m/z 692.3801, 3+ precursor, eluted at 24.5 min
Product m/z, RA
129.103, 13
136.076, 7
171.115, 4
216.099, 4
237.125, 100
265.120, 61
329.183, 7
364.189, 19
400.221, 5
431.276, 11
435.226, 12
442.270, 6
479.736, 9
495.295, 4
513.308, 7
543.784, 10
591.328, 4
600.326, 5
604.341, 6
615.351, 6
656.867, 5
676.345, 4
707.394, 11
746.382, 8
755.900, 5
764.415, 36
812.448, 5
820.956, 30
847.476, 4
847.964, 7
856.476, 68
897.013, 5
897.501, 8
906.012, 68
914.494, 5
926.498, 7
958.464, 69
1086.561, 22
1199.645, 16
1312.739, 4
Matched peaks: {"a2": 237.125, "y9": 958.464, "y17^2": 906.012, "y16^2": 856.476, "b2": 265.120, "y14^2": 764.415, "y15^2": 820.956, "y10": 1086.561, "b3": 364.189, "y11": 1199.645, "b4": 435.226, "y4": 431.276, "y13^2": 707.394, "y10^2": 543.784, "y9^2": 479.736, "y17-NH3^2": 897.501, "y7": 746.382, "internal INT": 329.183, "y16-NH3^2": 847.964, "imm Y": 136.076, "internal INTL": 442.270, "y17^3": 604.341, "y12^2": 656.867, "y14-NH3^2": 755.900, "internal AINT": 400.221, "y17-H2O^2": 897.013, "y15-NH3^2": 812.448, "y11^2": 600.326, "internal NT": 216.099, "y16-H2O^2": 847.476, "y12": 1312.739, "internal VA": 171.115}
Top hit: TYVAINTLLKPDEADKAGR, 0.99
Molecular formula: C91H151N25O30
Mass error: +6.1 ppm
Explained intensity: 93%
Observed mass: 2074.118 Da
Order not fixed by the main ion series: T1-Y2, P11-D12, E13-D15, K16-R19

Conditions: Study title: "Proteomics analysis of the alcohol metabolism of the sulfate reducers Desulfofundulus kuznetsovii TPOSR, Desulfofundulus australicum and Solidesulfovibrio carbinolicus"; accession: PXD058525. Experimental condition: material: cells; genotype: wild type; treatment: electron donor: ethanol; dose: 20 mM; medium: sulfate basal medium with cobalt and vitamin B12; time: mid-exponential phase. Digestion: trypsin. Acquisition: HCD on Orbitrap Exploris 480.